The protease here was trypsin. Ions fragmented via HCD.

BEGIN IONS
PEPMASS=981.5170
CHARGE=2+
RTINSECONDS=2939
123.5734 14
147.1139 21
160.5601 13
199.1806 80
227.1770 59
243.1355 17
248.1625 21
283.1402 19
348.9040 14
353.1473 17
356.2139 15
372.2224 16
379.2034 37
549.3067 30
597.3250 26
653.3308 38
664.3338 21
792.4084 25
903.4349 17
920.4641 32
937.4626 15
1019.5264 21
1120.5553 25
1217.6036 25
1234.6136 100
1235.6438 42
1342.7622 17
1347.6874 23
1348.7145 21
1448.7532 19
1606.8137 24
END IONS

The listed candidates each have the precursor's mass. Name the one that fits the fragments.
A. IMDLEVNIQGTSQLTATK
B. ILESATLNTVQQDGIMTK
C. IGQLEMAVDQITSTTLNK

B (ILESATLNTVQQDGIMTK). Ion types: b and y; matched: 2 for A, 14 for B and 1 for C.

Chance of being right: 0.99
Marked peaks:
- 147.1139: y1
- 199.1806: a2
- 227.1770: b2
- 243.1355: int LE
- 248.1625: y2
- 356.2139: b3
- 379.2034: y3
- 549.3067: y5
- 597.3250: b6-H2O
- 664.3338: y6
- 903.4349: y8-NH3
- 920.4641: y8
- 1019.5264: y9
- 1120.5553: y10
- 1217.6036: y11-NH3
- 1234.6136: y11
- 1347.6874: y12
- 1448.7532: y13
- 1606.8137: y15